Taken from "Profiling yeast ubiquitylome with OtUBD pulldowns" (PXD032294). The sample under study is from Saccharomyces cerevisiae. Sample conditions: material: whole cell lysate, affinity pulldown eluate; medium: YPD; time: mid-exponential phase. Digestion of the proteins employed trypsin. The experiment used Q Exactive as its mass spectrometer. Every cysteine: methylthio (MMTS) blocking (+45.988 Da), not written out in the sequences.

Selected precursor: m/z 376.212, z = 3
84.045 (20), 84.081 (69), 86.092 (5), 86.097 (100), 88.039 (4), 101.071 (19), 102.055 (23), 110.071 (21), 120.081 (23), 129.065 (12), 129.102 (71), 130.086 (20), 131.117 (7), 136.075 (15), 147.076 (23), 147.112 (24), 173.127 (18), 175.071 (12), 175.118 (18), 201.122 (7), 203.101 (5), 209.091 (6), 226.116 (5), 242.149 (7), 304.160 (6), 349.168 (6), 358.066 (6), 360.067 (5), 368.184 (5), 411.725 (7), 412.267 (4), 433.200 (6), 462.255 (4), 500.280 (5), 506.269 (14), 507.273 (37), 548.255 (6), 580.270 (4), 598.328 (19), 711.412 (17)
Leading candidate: SSIQLGEHKK
Confidence: 99%
Mods: none | Share of listed intensity explained: 66% | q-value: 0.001 | Source protein: RHO1 GDP-GTP exchange protein 2 (ROM2, P51862) | Stretches of unproven order: I3-Q4, G6-E7, H8-K9
What each peak is: imm. E-H2O at 84.045, imm. K-NH3 at 84.081, imm. L/I at 86.097, imm. Q at 101.071, imm. E at 102.055, imm. H at 110.071, y1-H2O at 129.102, y1-NH3 at 130.086, a2 at 147.076, y1 at 147.112, b2 at 175.071, y7-NH3²⁺ at 411.725, y3 at 412.267, y5 at 598.328, y6 at 711.412